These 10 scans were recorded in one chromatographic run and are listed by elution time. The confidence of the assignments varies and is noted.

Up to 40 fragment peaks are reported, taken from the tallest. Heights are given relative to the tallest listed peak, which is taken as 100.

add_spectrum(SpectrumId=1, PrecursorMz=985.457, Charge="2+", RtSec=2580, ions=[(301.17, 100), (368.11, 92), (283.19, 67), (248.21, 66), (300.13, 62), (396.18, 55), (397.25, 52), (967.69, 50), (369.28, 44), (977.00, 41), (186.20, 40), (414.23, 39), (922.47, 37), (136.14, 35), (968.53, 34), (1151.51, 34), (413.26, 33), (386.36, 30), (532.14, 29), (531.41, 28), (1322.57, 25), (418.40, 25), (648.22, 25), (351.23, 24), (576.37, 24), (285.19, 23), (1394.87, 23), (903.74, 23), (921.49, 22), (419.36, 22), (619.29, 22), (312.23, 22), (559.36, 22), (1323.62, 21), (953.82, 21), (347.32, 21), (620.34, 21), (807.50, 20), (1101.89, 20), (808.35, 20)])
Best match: QGNIYAGDTQN(deam)STSNAVTK
Match confidence: favoured, 65%
Also possible: QGNIYAGDTQNSTSN(deam)AVTK, outside chance, 15%; QGNIYAGDTQ(deam)NSTSNAVTK, outside chance, 10%
Explained peaks under the best match:
136.14: imm. Y
186.20: b2+
248.21: y2+
283.19: b3-NH3+
300.13: b3+
347.32: y3+
396.18: b4-NH3+
413.26: b4+
418.40: y4+
532.14: y5+
559.36: b5-NH3+
576.37: b5+
619.29: y6+
807.50: y8+
921.49: y18++
922.47: y9+
1151.51: y11+
1394.87: y14+

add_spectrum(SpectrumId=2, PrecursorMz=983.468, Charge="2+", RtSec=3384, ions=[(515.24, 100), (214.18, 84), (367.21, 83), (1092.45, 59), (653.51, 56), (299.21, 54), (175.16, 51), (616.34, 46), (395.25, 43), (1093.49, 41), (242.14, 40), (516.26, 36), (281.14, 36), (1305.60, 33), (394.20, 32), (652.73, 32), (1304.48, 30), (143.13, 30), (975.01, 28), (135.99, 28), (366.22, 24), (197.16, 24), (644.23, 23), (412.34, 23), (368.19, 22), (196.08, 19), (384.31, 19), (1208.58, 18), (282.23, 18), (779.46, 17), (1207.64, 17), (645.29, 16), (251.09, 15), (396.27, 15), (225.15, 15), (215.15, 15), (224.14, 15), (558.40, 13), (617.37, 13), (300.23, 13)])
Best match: QIGIYSPN(deam)GQQYTPQDR
Match confidence: favoured, 80%
Explained peaks:
135.99: imm. Y
175.16: y1+
214.18: a2+
224.14: b2-H2O+
225.15: b2-NH3+
242.14: b2+
281.14: b3-H2O+
299.21: b3+
384.31: a4+
394.20: b4-H2O+
395.25: b4-NH3+
396.27: b4-NH3+ M+1
412.34: b4+
515.24: y4+
516.26: y4+ M+1
558.40: b5-NH3+
616.34: y5+
617.37: y5+ M+1
652.73: y11++
779.46: y6+
1092.45: y9+
1093.49: y9+ M+1
1207.64: y10+
1304.48: y11+

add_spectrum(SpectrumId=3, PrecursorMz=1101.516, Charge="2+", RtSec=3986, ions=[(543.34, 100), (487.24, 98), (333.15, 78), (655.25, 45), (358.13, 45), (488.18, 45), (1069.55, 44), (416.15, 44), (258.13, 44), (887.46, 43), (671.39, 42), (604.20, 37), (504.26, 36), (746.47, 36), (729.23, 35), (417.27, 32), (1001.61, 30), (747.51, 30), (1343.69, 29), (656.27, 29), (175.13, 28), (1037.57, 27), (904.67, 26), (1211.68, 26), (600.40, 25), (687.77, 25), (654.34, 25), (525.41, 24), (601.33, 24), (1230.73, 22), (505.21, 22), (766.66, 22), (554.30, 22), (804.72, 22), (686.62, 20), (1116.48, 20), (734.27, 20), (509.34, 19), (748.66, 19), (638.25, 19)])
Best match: FDGNAC(cam)VLLN(-nh3)NNSEQPIGTR
Match confidence: outside chance, 10%
Also possible: FDGNAC(cam)VLLNN(-nh3)NSEQPIGTR, outside chance, 10%; FDGN(-nh3)AC(cam)VLLNNNSEQPIGTR, outside chance, 10%; FDGN(-nh3)AC(cam)VILNNNSEQPIGTR, outside chance, 10%
Explained peaks under the best match:
175.13: y1+
258.13: y2-H2O+
333.15: y3+
416.15: b4-H2O+
487.24: b5-H2O+
505.21: b5+
525.41: y5-H2O+
543.34: y5+
654.34: y6-NH3+ or y12-H2O++
671.39: y6+
887.46: y8+
1001.61: y9+
1069.55: b10-H2O+

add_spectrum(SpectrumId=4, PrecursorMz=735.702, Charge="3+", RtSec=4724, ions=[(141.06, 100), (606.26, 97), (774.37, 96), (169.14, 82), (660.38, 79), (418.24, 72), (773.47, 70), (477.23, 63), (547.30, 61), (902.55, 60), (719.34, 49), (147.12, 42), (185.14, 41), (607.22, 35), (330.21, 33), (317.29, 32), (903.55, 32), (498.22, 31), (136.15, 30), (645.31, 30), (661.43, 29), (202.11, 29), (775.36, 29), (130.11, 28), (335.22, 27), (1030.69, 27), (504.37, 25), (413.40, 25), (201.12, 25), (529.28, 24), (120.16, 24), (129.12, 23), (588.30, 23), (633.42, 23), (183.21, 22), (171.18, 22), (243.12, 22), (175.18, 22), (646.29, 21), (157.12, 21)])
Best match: (+26)-AAPSYEELSNSQELLETGIK
Match confidence: favoured, 80%
Explained peaks:
129.12: y1-H2O+
130.11: y1-NH3+
136.15: imm. Y
141.06: a2+
147.12: y1+
169.14: b2+
243.12: y2-NH3+
317.29: y3+
335.22: b4-H2O+
418.24: y4+
498.22: b5-H2O+
529.28: y5-H2O+
547.30: y5+
588.30: b11++
645.31: b6+
660.38: y6+
661.43: y6+ M+1
773.47: y7+
774.37: b7+
775.36: b7+ M+1
902.55: y8+
903.55: y8+ M+1
1030.69: y9+

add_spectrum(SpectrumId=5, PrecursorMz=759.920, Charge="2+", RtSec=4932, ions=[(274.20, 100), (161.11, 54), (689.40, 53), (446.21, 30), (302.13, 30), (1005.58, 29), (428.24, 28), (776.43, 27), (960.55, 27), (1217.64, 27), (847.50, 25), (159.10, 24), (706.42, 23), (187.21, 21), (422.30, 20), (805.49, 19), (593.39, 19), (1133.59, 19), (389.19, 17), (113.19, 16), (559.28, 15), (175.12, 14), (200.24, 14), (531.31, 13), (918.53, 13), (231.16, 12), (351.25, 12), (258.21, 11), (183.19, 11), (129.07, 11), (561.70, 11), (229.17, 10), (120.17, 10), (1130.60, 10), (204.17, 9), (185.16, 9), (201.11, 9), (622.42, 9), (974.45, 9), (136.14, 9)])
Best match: (cam)-MISGILASPGIAFGK
Match confidence: favoured, 65%
Also possible: M(cam)ISGILASPGIAFGK, outside chance, 5%
Explained peaks under the best match:
120.17: imm. F
129.07: y1-H2O+
161.11: a1+
204.17: y2+
274.20: a2+
302.13: b2+
351.25: y3+
389.19: b3+
422.30: y4+
428.24: b4-H2O+
446.21: b4+
531.31: a5+
559.28: b5+
689.40: y7+
776.43: y8+
847.50: y9+
960.55: y10+
1130.60: y12+
1217.64: y13+

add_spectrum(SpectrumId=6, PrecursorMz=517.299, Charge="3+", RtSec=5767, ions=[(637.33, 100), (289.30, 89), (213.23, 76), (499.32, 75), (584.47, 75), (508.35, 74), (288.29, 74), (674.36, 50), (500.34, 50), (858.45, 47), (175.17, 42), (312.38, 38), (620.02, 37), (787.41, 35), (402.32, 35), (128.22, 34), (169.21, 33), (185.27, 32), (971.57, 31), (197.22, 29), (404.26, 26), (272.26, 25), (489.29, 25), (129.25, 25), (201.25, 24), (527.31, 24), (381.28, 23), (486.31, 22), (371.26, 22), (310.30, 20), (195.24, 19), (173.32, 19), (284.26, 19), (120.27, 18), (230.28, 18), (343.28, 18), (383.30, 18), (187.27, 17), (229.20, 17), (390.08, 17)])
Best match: (ac)-LGVAPVLALFSHQR
Match confidence: probable, 85%
Calculated monoisotopic mass: 1548.8776 Da; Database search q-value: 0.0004; Order not fixed by the main ion series: L1-G2, P5-V6, S11-Q13
Explained peaks:
120.27: imm. F
128.22: a1+
175.17: y1+
185.27: a2+
213.23: b2+
284.26: a3+
383.30: b4+
390.08: y10+++
486.31: y8++
527.31: y4+
584.47: y10++
620.02: y11++
674.36: y5+
787.41: y6+
858.45: y7+
971.57: y8+

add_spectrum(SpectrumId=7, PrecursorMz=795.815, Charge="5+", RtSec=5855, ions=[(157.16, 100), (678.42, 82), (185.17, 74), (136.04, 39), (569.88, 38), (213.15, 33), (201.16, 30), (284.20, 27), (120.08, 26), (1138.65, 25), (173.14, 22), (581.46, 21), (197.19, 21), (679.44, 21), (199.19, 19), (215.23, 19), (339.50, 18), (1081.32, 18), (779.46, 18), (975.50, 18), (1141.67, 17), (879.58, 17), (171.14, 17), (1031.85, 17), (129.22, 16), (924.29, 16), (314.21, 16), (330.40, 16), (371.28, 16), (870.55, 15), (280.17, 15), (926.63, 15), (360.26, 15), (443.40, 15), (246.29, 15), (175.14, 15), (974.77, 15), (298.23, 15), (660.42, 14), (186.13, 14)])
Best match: AIVTNDSGLM(ox)HVAAALDRPLVALYGPSSPDFTPPLSHK via the M+1 peak
Match confidence: probable, 85%
Calculated monoisotopic mass: 3973.0408 Da; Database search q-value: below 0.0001; Order not fixed by the main ion series: A1-I2, V3-P19, A22-S28, P29-F31, P34-L35, S36-K38
Explained peaks:
120.08: imm. F
129.22: y1-H2O+
136.04: imm. Y
157.16: a2+
185.17: b2+
284.20: y2+ or b3+
371.28: y3+
569.88: y10++
581.46: y5+
660.42: y6-H2O+
678.42: y6+
679.44: y6+ M+1
779.46: y7+
926.63: y8+ or b18++
975.50: b19++
1031.85: b20++
1081.32: b21++
1138.65: y10+

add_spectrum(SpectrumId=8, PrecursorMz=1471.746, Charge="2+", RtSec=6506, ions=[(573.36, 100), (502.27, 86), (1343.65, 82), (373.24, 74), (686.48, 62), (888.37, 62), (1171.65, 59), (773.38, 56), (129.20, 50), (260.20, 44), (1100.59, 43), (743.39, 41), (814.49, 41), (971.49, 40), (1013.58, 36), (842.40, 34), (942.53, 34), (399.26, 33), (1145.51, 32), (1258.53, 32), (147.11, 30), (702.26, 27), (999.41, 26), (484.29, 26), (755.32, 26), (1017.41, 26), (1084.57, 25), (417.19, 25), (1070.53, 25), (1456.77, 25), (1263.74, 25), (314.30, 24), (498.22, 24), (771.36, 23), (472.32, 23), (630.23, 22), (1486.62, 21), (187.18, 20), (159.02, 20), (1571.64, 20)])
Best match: SVN(deam)DVKEDEQILDIGDASAQQLAEILK
Match confidence: probable, 95%
Calculated monoisotopic mass: 2941.4768 Da; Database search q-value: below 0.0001; Order not fixed by the main ion series: S1-V2, N3-D4, V5-E7, L12-D13, G15-D16
Explained peaks:
147.11: y1+
159.02: a2+
187.18: b2+
260.20: y2+
373.24: y3+
417.19: b4+
484.29: y4-H2O+
498.22: b5-H2O+
502.27: y4+
573.36: y5+
686.48: y6+
755.32: b7-H2O+
773.38: b7+
814.49: y7+
888.37: b8+
942.53: y8+
999.41: b9-H2O+
1013.58: y9+
1017.41: b9+
1100.59: y10+
1145.51: b10+
1171.65: y11+
1258.53: b11+
1263.74: y23++
1343.65: y13+
1456.77: y14+
1486.62: b13+
1571.64: y15+ or a14+

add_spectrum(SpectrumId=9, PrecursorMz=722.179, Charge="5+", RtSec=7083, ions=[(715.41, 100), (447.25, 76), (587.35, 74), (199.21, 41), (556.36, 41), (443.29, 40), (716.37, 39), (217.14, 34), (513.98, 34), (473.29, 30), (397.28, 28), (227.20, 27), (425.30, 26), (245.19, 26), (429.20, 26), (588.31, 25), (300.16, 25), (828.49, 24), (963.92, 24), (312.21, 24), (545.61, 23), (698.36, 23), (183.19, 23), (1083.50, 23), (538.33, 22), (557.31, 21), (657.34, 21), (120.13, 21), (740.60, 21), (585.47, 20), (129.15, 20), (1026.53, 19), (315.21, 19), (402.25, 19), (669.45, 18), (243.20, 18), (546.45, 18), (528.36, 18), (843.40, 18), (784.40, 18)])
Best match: IIDTLIDAGADALELGVPFSDPLADGPTIQNANLR via the M+1 peak
Match confidence: probable, 90%
Calculated monoisotopic mass: 3604.8625 Da; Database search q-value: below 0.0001; Order not fixed by the main ion series: D3-T4, A8-A12, L13-V17, P18-D21, P22-D25, P27-T28, N33-R35
Explained peaks:
120.13: imm. F
199.21: a2+
227.20: b2+
402.25: y3+
425.30: b4-H2O+
443.29: b4+
473.29: y4+
513.98: y9++
528.36: a5+
538.33: b5-H2O+
556.36: b5+
585.47: b12++
587.35: y5+
588.31: y5+ M+1
669.45: b6+
698.36: y6-NH3+
715.41: y6+
716.37: y6+ M+1
740.60: y14++
784.40: b7+
828.49: y7+
963.92: y18++
1026.53: y9+
1083.50: y10+

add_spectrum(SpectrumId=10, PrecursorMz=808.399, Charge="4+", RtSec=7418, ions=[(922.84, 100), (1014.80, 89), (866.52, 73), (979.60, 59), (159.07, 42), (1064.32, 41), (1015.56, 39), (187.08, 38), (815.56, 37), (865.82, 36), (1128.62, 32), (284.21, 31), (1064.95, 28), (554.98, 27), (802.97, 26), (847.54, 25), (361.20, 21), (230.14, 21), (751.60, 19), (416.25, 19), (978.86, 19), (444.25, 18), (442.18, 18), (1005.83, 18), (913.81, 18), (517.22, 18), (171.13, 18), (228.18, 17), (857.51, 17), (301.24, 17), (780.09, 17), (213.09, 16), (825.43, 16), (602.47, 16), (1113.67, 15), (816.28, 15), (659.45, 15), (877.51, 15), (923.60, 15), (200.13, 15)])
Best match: DANDTGSTDVQVALLTAQINHLQGHFAEHK
Match confidence: probable, 85%
Also possible: GENDSGSTEVQVALLTAQINHLQGHFAEHK, outside chance, 5%
Calculated monoisotopic mass: 3229.5752 Da; Order not fixed by the main ion series: D1-A2, G6-D9, V10-Q11, V12-A13, A17-I19, N20-Q23, G24-E28, H29-K30
Explained peaks under the best match:
159.07: a2+
187.08: b2+
284.21: y2+
301.24: b3+
416.25: b4+
517.22: b5+
602.47: y10++ or b12++
659.45: y11++
815.56: y14++
825.43: y7+
865.82: y15++
877.51: b9+
922.84: y16++
978.86: y17++
1014.80: y18++ or b20++
1064.32: y19++

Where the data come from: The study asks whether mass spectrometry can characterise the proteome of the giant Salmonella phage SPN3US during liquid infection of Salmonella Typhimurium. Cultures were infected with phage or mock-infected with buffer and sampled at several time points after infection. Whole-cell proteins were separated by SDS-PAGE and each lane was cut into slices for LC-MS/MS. Conditions of this sample: organism: Salmonella enterica serovar Typhimurium; material: cells; medium: M9CA medium with glucose. Digest: trypsin. Which instrument? Orbitrap Fusion Lumos. Fragment m/z values are accurate only to about 0.5.